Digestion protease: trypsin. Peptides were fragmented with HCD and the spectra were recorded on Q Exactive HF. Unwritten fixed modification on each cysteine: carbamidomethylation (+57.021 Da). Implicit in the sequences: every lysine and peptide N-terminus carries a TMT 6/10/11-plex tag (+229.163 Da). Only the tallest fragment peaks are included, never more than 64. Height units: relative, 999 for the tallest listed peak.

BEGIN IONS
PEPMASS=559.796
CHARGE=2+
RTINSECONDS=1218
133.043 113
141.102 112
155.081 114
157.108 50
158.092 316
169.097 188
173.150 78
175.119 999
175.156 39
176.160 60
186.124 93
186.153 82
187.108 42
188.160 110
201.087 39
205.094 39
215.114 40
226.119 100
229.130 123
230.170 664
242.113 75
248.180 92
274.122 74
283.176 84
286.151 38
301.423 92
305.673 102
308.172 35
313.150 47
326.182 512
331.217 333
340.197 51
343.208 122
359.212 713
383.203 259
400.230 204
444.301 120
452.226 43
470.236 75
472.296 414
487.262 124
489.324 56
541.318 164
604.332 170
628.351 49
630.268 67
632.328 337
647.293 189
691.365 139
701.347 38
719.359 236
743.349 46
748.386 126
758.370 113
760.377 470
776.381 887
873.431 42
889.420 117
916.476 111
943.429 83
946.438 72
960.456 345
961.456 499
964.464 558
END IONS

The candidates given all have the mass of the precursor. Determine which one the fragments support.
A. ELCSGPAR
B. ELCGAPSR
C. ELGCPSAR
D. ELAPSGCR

A = ELCSGPAR.

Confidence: confident
Peak assignments: y1 (175.119), b5 (776.381), b1 (359.212), tag ion (230.170), y3-NH3 (326.182), y7 (760.377), b2 (472.296), b3 (632.328), a1 (331.217), y1-NH3 (158.092), y4-NH3 (383.203), b4 (719.359), y4 (400.230), y6 (647.293), internal PA (169.097), a3 (604.332), a4 (691.365), a5 (748.386), y5 (487.262), y2-NH3 (229.130), y3 (343.208), a2 (444.301), internal GP (155.081), Imm-C(cam) (133.043), b5-H2O (758.370), internal PA-CO (141.102), internal GPA (226.119), internal SGP (242.113), y5-NH3 (470.236), internal LC (274.122), y6-NH3 (630.268), y1-H2O (157.108), internal SGPA (313.150), y7-NH3 (743.349), b6 (873.431), b4-H2O (701.347)